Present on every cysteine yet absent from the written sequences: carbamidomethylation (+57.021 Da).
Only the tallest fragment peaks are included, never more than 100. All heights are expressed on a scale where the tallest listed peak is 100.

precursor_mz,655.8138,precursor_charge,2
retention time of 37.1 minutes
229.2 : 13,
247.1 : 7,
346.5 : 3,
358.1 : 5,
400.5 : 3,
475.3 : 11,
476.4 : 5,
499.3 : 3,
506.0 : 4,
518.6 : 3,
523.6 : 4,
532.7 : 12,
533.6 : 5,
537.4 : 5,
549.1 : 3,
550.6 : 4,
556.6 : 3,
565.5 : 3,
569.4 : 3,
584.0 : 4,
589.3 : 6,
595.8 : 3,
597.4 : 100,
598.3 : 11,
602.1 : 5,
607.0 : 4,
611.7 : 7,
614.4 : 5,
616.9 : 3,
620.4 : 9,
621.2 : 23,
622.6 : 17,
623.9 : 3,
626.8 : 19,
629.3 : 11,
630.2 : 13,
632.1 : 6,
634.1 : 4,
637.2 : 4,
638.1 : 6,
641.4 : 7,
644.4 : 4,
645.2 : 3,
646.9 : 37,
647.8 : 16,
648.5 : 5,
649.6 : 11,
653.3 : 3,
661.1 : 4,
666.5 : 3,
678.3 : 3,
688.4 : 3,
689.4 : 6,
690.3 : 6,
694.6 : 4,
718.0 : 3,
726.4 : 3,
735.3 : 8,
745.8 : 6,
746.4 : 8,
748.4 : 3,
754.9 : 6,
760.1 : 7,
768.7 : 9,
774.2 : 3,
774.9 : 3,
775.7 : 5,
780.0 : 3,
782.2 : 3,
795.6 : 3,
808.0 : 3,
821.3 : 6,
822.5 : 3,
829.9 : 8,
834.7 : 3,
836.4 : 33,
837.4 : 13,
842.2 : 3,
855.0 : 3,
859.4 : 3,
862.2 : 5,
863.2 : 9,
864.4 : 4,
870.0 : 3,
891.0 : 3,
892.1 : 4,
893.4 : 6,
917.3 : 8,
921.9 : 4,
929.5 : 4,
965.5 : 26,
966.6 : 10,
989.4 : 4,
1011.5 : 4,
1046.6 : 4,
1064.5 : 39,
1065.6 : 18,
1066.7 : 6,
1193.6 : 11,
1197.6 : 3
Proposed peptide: EVAEM(+15.99)LFEVEV
Confidence: high, 99%
Lower-ranked matches: nothing close
Mods: oxidation on M5; Elemental formula: C58H91N11O21S; Precursor mass error: +1.4 ppm; Matched intensity: 31%; Cleavages seen: 8 of 10; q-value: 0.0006; Measured neutral mass: 1309.613 Da; Residues the ladder does not order: E1-V2, E4-M5
Peaks accounted for:
229.2  b2
247.1  y2
475.3  y4
476.4  y4 isotope
646.9  precursor-H2O 2+
689.4  b6
735.3  y6
836.4  b7
837.4  b7 isotope
965.5  b8
966.6  b8 isotope
1011.5  y8
1046.6  b9-H2O
1064.5  b9
1065.6  b9 isotope
1193.6  b10

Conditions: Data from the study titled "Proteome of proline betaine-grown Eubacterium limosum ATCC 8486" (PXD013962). Derived from Eubacterium limosum. Sample details: strain: ATCC 8486; material: cells; medium: defined medium with 50 mM proline betaine; treatment: growth substrate proline betaine. For digestion, trypsin was used. Tandem mass spectra were obtained on Orbitrap Fusion. Fragment m/z values are accurate only to about 0.5.